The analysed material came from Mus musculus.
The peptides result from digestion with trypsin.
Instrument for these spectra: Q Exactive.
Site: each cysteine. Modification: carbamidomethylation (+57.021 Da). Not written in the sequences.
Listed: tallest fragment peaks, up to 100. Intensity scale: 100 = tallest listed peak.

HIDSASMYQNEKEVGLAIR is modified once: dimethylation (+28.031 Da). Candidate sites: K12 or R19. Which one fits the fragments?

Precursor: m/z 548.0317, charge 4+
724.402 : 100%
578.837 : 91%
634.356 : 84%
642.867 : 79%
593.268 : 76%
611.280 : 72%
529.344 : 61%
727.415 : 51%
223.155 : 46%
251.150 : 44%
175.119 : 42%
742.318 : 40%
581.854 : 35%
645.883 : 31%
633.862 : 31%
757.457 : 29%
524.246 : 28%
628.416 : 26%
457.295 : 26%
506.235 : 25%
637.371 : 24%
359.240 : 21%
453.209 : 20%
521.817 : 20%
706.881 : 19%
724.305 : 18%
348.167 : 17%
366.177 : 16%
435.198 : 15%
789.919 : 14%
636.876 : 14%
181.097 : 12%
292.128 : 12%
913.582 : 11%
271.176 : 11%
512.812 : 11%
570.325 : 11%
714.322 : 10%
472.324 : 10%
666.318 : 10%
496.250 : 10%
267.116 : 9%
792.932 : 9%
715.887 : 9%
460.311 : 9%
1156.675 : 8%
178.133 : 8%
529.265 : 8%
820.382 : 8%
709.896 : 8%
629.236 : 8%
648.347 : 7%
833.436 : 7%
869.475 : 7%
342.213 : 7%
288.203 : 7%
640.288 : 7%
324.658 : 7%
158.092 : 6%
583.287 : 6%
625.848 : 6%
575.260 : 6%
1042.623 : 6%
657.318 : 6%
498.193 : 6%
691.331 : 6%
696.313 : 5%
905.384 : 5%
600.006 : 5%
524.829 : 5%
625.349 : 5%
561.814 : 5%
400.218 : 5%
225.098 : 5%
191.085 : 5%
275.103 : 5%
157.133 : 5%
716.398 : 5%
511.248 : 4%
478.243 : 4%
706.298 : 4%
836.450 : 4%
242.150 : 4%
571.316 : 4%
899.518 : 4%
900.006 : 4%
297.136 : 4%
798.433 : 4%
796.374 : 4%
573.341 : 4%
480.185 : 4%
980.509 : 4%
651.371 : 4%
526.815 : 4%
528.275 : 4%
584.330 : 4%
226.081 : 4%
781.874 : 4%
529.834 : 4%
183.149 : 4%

K12 accounts for y1 at 175.119, y5 at 529.344 and y7 at 757.457, which R19 cannot do. It is on K12, making the peptide HIDSASMYQNEK(+28.03)EVGLAIR.

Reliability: probable
Peak assignments: {"158.092": "y1-NH3", "175.119": "y1", "223.155": "a2", "242.150": "GLA internal", "251.150": "b2", "271.176": "y2-NH3", "288.203": "y2", "292.128": "YQ internal", "297.136": "b6-H2O++", "342.213": "y3-NH3", "348.167": "b3-H2O", "359.240": "y3", "366.177": "b3", "400.218": "NEK(+28.03) internal", "435.198": "b4-H2O", "453.209": "b4", "457.295": "y8++", "472.324": "y4", "496.250": "a5", "506.235": "b5-H2O", "512.812": "y9-H2O++", "521.817": "y9++", "524.246": "b5", "528.275": "QNEK(+28.03) internal", "529.265": "NEK(+28.03)E internal", "529.344": "y5", "570.325": "y10-NH3++", "578.837": "y10++", "583.287": "a6", "593.268": "b6-H2O", "611.280": "b6", "628.416": "y6", "633.862": "y11-H2O++", "634.356": "y11-NH3++", "642.867": "y11++", "714.322": "a7", "715.887": "y12-NH3++", "724.305": "b7-H2O", "724.402": "y12++", "742.318": "b7", "757.457": "y7", "789.919": "y13++", "833.436": "y14++", "905.384": "b8", "913.582": "y8", "1042.623": "y9", "1156.675": "y10"}